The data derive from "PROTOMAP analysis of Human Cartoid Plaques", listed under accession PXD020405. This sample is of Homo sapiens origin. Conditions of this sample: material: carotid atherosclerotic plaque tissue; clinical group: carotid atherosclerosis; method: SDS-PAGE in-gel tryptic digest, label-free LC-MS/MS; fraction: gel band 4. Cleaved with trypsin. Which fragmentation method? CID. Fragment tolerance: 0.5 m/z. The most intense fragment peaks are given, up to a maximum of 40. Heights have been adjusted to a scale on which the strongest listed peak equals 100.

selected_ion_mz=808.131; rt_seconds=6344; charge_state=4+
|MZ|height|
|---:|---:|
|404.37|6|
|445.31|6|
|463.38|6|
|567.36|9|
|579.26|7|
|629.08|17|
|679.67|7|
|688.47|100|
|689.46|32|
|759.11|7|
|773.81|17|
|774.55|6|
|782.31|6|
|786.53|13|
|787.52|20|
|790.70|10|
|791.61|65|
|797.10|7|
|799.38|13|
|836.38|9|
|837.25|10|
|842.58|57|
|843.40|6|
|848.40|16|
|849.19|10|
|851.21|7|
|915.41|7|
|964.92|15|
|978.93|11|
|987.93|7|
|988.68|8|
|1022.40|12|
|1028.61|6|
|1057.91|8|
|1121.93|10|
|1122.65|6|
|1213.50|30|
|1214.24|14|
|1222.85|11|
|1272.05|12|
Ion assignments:
* 688.47 = y6
* 787.52 = y7 +V
* 988.68 = y9 +NS
* 987.93 = y18++
* 579.26 = b10++
* 629.08 = b11++ +V
* 679.67 = b12++ +T
* 851.21 = b15++ +DQ[+0.9840]V
* 915.41 = b16++ +E
* 964.92 = b17++ +V
* 1022.40 = b18++ +N
* 1057.91 = b19++ +A
* 1121.93 = b20++ +Q
* 1272.05 = b23++ +NSV
* 689.46 = y6 isotope
ID: QKQEEESLGQVTDQ[+0.9840]VEVNAQNSVPDEEAK
Estimated confidence: less likely, 25%
Also possible: QKQ[+0.9840]EEESLGQVTDQVEVNAQNSVPDEEAK, less likely, 20%; Q[+0.9840]KQEEESLGQVTDQVEVNAQNSVPDEEAK, less likely, 20%; QKQEEESLGQ[+0.9840]VTDQVEVNAQNSVPDEEAK, less likely, 10%